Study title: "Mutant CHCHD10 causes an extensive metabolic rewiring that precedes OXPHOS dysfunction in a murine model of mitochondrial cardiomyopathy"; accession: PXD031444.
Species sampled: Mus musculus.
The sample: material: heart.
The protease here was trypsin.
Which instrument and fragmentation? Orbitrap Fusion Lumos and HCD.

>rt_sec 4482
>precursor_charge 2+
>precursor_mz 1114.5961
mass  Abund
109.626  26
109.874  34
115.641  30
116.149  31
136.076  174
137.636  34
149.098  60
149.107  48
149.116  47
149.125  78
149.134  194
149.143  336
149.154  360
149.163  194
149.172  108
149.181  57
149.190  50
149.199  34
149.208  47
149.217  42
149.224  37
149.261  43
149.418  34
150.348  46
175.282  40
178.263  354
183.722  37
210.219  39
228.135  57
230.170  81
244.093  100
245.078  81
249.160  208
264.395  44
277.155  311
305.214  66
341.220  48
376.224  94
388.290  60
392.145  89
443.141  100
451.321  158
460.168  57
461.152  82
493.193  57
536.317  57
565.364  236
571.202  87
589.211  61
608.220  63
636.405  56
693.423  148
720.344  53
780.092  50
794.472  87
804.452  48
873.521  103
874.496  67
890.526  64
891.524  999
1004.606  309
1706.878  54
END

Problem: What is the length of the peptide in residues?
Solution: Residues: 17.

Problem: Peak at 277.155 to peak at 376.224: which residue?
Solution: Spacing 99.069 -> valine (V), residue mass 99.068.

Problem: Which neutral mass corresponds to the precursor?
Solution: Result 2227.178 Da; calc: (m/z − 1.00728) × 2.

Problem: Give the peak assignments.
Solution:
891.524: y6
277.155: b2
1004.606: y7
565.364: y2
249.160: a2
136.076: Y immonium
451.321: y1
693.423: y4
873.521: y6-H2O
244.093: QD internal
376.224: b3
392.145: DEF internal
794.472: y5
461.152: DTDE internal
245.078: DE internal
874.496: y6-NH3
305.214: intact tag
493.193: TDEF internal
228.135: VQ internal
460.168: QDTD internal
636.405: y3
341.220: LVQ internal

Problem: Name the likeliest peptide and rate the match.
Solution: YLVQDTDEFILPTGANK(tmtpro)
Probability: 99%

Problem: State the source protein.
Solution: Mitochondrial import inner membrane translocase subunit Tim23 (Timm23, Q9WTQ8), residues 52 to 68.

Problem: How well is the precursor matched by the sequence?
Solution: theoretical_mz=1114.5921; error=+3.6 ppm.

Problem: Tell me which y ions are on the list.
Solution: y1, y2, y3, y4, y5, y6 and y7.

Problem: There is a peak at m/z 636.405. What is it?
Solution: Ion y3 is the peak at m/z 636.405: the last 3 residues (ANK), charge 1+.